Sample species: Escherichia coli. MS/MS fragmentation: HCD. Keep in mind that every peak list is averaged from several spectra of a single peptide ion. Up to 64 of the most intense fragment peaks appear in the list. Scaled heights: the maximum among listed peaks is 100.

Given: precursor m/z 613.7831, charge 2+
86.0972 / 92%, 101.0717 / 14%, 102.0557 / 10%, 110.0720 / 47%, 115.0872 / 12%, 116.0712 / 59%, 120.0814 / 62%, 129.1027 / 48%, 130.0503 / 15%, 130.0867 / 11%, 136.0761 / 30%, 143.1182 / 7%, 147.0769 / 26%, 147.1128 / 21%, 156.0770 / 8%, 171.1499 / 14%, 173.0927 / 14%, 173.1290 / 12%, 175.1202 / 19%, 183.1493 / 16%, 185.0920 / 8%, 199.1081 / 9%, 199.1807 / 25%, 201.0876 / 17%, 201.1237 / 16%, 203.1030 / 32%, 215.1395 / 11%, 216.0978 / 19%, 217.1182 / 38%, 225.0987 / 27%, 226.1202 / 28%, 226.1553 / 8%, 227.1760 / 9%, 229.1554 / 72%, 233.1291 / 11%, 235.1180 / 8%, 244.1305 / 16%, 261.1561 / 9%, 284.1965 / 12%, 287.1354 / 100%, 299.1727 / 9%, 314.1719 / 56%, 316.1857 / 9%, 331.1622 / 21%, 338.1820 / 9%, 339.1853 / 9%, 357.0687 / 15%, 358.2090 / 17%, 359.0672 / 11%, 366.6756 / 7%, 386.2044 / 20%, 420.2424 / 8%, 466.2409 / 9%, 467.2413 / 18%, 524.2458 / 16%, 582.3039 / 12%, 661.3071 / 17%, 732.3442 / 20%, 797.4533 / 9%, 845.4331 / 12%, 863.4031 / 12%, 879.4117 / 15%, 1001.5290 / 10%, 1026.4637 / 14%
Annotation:
ion	m/z
a1	102.0557
immonium H	110.0720
immonium F	120.0814
immonium Y	136.0761
a2	173.0927
y1	175.1202
b2	201.0876
y2-NH3	287.1354
y6^2+	366.6756
y4	524.2458
y5	661.3071
y6	732.3442
y7	879.4117
Candidates, best first:
* EAFFAHYGER, secure
PTMs: none; Formula: C57H75N15O16; Calculated mass: 1225.5516 Da; Explained intensity: 27%; From protein: Lipoate-protein ligase A (lplA, P32099); Protein positions: 206-215; Species: Escherichia coli; Residues whose order the peaks leave open: E1-A2, Y7-E9